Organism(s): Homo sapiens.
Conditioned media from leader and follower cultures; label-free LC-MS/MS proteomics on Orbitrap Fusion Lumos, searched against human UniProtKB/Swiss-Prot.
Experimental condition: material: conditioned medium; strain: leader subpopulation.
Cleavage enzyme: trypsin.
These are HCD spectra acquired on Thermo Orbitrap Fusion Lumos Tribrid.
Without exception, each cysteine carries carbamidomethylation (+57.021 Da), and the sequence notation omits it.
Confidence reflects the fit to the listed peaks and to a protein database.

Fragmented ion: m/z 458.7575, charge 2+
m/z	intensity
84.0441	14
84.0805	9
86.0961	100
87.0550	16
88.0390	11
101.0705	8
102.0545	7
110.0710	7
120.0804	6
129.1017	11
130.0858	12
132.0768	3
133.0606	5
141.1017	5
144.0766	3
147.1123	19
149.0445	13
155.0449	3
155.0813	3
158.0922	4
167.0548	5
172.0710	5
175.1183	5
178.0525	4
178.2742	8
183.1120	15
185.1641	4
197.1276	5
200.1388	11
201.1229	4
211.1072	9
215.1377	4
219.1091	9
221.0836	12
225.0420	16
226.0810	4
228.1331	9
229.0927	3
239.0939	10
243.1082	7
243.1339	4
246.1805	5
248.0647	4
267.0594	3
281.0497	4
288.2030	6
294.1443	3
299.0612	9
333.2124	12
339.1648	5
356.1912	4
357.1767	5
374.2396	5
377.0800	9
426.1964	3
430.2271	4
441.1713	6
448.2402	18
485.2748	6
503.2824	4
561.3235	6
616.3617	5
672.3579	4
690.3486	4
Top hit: LNQIDSVK 99%
Modifications: none; Calculated monoisotopic mass: 915.5025 Da; Error: -2.3 ppm; Matched intensity: 53%; Cleavages seen: 6 of 7; Protein's organism: Bos taurus; Order not shown by the fragments: L1-N2
Fragment ions: 84.04 Q-NH3 immonium, 84.08 K-NH3 immonium, 86.10 L/I immonium, 87.06 N immonium, 88.04 D immonium, 101.07 Q immonium, 129.10 y1-H2O, 130.09 y1-NH3, 147.11 y1, 200.14 a2, 211.11 b2-NH3, 228.13 b2, 246.18 y2, 333.21 y3, 339.16 b3-NH3, 356.19 b3, 357.18 internal QID, 430.23 y4-H2O, 448.24 y4, 561.32 y5, 672.36 y6-NH3